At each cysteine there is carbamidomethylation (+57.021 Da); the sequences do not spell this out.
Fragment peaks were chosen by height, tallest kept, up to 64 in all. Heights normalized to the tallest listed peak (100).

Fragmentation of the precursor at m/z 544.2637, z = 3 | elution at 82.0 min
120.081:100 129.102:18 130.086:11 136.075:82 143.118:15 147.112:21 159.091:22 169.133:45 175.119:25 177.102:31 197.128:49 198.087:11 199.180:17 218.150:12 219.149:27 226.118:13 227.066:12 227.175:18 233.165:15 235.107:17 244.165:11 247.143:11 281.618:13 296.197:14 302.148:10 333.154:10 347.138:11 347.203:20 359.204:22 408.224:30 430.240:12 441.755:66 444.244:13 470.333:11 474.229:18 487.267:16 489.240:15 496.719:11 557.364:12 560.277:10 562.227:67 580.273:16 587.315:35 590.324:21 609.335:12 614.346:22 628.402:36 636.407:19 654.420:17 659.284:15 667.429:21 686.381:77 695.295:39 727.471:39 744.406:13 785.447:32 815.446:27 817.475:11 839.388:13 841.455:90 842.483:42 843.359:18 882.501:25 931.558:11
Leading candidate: M[Oxidation]AQTNPMPGSLGPWK
Conf.: secure
Next best: none close
Formula: C71H111N19O21S2
Calculated monoisotopic mass: 1629.7643 Da
Error: +3.0 ppm
Observed mass: 1629.769 Da
Peak labels: y1-H2O (129.102), y1-NH3 (130.086), y1 (147.112), Imm-W (159.091), b3 (347.138), y3 (430.240), y4 (487.267), b5 (562.227), b6 (659.284), y7 (744.406), y8 (841.455)

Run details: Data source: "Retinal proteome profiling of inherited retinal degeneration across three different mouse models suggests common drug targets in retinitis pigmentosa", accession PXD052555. Sample species: Mus musculus. Recorded for this sample: material: retina; genotype: Pde6b rd10 homozygous; health: retinitis pigmentosa model; time: postnatal day 38; setting: dark rearing to postnatal day 28, then cyclic light rearing for 9 days; sex: female. The peptides result from digestion with trypsin. Fragmentation: HCD; instrument: Q Exactive.